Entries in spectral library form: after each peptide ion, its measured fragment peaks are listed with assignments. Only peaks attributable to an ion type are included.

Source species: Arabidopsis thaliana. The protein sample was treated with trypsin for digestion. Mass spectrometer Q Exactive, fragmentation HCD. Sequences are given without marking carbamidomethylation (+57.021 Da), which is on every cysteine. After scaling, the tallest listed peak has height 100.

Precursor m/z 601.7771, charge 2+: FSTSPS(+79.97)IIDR
161.092	6 int. ST-CO
171.076	11 int. ST-H2O
175.119	17 y1
189.087	8 int. ST
207.113	35 a2
217.097	12 b2-H2O
235.108	32 b2
290.146	8 y2
318.145	25 b3-H2O
336.155	3 b3
341.698	7 y6-H3PO4²⁺
390.686	52 y6²⁺
403.230	11 y3
405.177	17 b4-H2O
423.189	5 b4
434.202	15 y7²⁺
435.738	4 y8-H3PO4²⁺
475.721	13 y8-H2O²⁺
484.726	7 y8²⁺
516.315	5 y4
528.245	5 y9²⁺
552.789	9 parent-H3PO4²⁺
585.335	9 y5-H3PO4
592.768	7 parent-H2O²⁺
682.388	100 y6-H3PO4
683.314	7 y5
769.421	25 y7-H3PO4
780.366	24 y6
867.397	19 y7
870.468	35 y8-H3PO4
957.502	13 y9-H3PO4
968.444	21 y8
1055.478	12 y9
Certainty: firm

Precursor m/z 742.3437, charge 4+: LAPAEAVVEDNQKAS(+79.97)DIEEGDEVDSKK
298.140	6 int. PAE
362.240	3 y3
369.177	8 int. APAE
439.217	3 y8²⁺
468.245	8 int. PAEAV
477.267	3 y4
494.733	2 y9-H2O²⁺
503.739	3 y9²⁺
567.313	4 int. PAEAVV
568.260	3 y10²⁺
576.335	3 y5
624.801	2 y11²⁺
696.312	70 y25⁴⁺
696.564	100 y25⁴⁺ M+1
705.378	2 y6
714.072	2 y26⁴⁺
714.322	3 y26⁴⁺ M+1
714.572	4 y26⁴⁺ M+2
752.344	2 y14-H3PO4²⁺
772.335	3 y20³⁺
820.404	2 y7
829.038	3 y22³⁺
872.049	5 y23³⁺
877.426	7 y8
928.082	17 y25³⁺
951.761	2 y26³⁺
1006.469	5 y9
1059.478	2 y19-H3PO4²⁺
1108.469	2 y19²⁺
1135.511	4 y10
1158.004	3 y20²⁺
Certainty: firm

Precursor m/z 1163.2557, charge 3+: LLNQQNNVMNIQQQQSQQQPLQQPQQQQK
243.109	5 int. NQ
257.125	15 int. QQ
258.145	4 y2-NH3
339.203	10 int. QPL
344.156	5 int. QQS
385.183	5 int. QQQ
403.231	8 y3
467.261	12 int. QQPL
472.214	5 int. QQQS
482.237	6 int. QQQP
531.289	9 y4
597.335	7 b5
611.831	29 y10²⁺
675.861	7 y11²⁺
739.372	5 y6-NH3
756.401	100 y6
847.435	5 y14²⁺
867.434	18 y7-NH3
884.459	24 y7
907.466	14 b8-NH3
924.494	17 b8
995.489	5 y8-NH3
1012.515	16 y8
1039.515	8 y17²⁺
1055.531	10 b9
1103.558	10 y18²⁺
1152.558	4 b10-NH3
1169.577	10 b10
1205.632	7 y10-NH3
1222.654	86 y10
1265.630	10 b11-NH3
1282.656	27 b11
1333.681	9 y11-NH3
1350.715	11 y11
1410.713	9 b12
1538.771	6 b13
1666.847	5 b14
1794.891	5 b15
Certainty: firm

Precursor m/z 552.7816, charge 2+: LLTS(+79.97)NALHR
175.119	30 y1
199.180	100 a2
227.175	47 b2
312.177	23 y2
328.223	5 b3
340.185	15 y6-H3PO4²⁺
390.709	53 y7-H3PO4²⁺
397.240	7 b4-H3PO4
425.263	14 y3
439.698	15 y7²⁺
447.251	7 y8-H3PO4²⁺
496.240	17 y8²⁺
503.790	39 parent-H3PO4²⁺
543.777	18 parent-H2O²⁺
610.341	13 y5
679.364	20 y6-H3PO4
777.341	11 y6
780.411	80 y7-H3PO4
878.389	29 y7
893.496	7 y8-H3PO4
Certainty: firm

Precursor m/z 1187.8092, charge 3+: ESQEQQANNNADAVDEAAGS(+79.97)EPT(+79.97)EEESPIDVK
245.077	10 int. DE
246.181	46 y2
258.108	9 int. QE
316.114	12 int. DEA
326.170	12 int. PID
327.130	21 b3-H2O
361.208	42 y3
456.172	14 b4-H2O
474.182	12 b4
571.345	100 y5
584.233	13 b5-H2O
602.241	14 b5
613.299	16 y11-H3PO4²⁺
658.377	57 y6
662.290	35 y11²⁺
730.300	26 b6
783.324	14 b7-H2O
787.419	26 y7
789.833	19 y14-H3PO4²⁺
790.333	22 y14-H3PO4²⁺ M+1
801.337	29 b7
825.351	17 y15-H3PO4²⁺
874.338	12 y15²⁺
909.860	10 y16²⁺
910.355	13 y16²⁺ M+1
915.379	11 b8
916.469	33 y8
982.905	11 y18-H3PO4²⁺
1029.422	12 b9
1031.892	9 y18²⁺
1045.509	9 y9
1125.465	10 b10-H2O
1155.148	20 parent-H3PO4³⁺
1197.479	13 b11-NH3
1214.505	19 b11
1225.598	35 y11-H3PO4
1323.573	41 y11
1329.524	13 b12
1383.553	11 b13-NH3
1400.573	13 b13
1482.612	13 b14-NH3
1499.639	22 b14
1578.662	31 y14-H3PO4
1649.681	12 y15-H3PO4
1676.638	9 y14
1677.643	11 y14 M+1
1814.756	9 b17
Certainty: firm